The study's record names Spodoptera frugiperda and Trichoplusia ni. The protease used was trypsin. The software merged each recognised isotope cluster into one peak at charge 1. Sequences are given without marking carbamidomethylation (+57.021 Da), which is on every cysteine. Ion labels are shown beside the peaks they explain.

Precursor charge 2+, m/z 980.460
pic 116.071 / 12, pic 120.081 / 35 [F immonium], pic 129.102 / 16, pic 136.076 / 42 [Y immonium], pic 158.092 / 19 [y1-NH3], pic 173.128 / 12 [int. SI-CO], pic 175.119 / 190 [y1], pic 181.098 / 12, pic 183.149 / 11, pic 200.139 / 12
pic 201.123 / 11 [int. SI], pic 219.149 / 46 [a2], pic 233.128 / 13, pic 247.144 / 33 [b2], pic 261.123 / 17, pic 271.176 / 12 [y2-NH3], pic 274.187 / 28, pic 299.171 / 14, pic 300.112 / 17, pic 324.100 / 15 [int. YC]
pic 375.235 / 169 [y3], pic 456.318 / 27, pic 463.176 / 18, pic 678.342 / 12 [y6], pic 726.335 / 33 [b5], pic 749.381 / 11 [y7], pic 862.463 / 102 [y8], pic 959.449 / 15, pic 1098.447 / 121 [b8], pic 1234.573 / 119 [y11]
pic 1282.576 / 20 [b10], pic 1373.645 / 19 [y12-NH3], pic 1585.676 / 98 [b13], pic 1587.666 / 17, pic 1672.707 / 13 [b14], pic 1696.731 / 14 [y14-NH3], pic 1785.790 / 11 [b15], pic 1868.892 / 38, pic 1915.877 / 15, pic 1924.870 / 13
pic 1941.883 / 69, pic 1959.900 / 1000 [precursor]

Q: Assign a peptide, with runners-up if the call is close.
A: FVYCRPCDLASTDSIR
Reliability: very high, 99%

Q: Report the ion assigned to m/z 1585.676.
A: Ion b13 is the peak at m/z 1585.676: the first 13 residues (FVYCRPCDLASTD), charge 1+.

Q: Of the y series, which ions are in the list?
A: y1, y3, y6, y7, y8 and y11.